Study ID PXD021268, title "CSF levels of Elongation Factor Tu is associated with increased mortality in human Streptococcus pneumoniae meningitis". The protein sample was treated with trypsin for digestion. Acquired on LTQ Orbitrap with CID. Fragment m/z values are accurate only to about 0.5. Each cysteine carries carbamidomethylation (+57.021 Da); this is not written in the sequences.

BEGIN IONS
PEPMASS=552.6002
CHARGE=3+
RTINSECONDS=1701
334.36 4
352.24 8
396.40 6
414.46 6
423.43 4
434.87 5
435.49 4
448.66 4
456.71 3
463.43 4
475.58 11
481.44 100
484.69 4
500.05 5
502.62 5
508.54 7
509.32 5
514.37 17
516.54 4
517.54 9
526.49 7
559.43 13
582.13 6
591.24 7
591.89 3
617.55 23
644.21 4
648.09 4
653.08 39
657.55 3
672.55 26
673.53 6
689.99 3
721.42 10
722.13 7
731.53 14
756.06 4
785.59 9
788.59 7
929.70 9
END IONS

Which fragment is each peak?
* 334.36 = b3-H2O
* 352.24 = b3
* 423.43 = b4
* 434.87 = y8++
* 463.43 = b8++
* 475.58 = y4 or y13-H2O+++
* 481.44 = y13+++
* 514.37 = y14+++
* 582.13 = y10++
* 617.55 = y11++
* 648.09 = b12++
* 653.08 = y12++
* 721.42 = y13++
* 731.53 = y7
* 788.59 = b7

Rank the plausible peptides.
DVHAAFFHGQALTNK
P(correct): 99%

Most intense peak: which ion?
m/z 481.44 is labelled y13+++, which refers to the last 13 residues (HAAFFHGQALTNK), charge 3+.

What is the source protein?
Ceruloplasmin (CP, P00450), residues 293 to 307.